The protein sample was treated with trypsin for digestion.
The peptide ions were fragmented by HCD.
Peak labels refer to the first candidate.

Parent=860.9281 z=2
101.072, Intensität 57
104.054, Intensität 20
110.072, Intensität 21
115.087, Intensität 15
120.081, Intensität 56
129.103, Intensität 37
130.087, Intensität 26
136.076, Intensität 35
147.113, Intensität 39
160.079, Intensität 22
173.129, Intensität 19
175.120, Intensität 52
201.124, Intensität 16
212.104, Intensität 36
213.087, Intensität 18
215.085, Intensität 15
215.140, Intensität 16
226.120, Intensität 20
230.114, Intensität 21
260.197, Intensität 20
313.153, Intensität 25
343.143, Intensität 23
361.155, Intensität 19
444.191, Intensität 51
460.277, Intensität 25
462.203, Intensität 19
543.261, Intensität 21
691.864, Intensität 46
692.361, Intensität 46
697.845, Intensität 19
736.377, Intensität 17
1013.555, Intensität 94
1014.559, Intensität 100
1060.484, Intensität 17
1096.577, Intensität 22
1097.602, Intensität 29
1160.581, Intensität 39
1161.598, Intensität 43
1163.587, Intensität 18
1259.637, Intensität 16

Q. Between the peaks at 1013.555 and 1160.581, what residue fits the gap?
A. The interval measures 147.026 and matches methionine (M) with oxidation, residue mass 147.035.

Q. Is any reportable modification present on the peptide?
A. Modified: yes (oxidation on M6).

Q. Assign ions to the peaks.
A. 147.113 y1 +K; 260.197 y2 +L; 460.277 y4 +EA; 1013.555 y9; 1160.581 y10 +M[+15.9949]; 361.155 b3 +MTQ; 462.203 b4 +T; 129.103 y1-H2O; 130.087 y1-NH3; 736.377 y13-NH3(2+); 215.085 b2-H2O; 343.143 b3-H2O; 444.191 b4-H2O; 543.261 b5-H2O; 101.072 immonium Q; 104.054 immonium M; 1014.559 y9+i

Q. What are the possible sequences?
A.
  MTQTVM[+15.9949]PEDLVEALK, good, 90%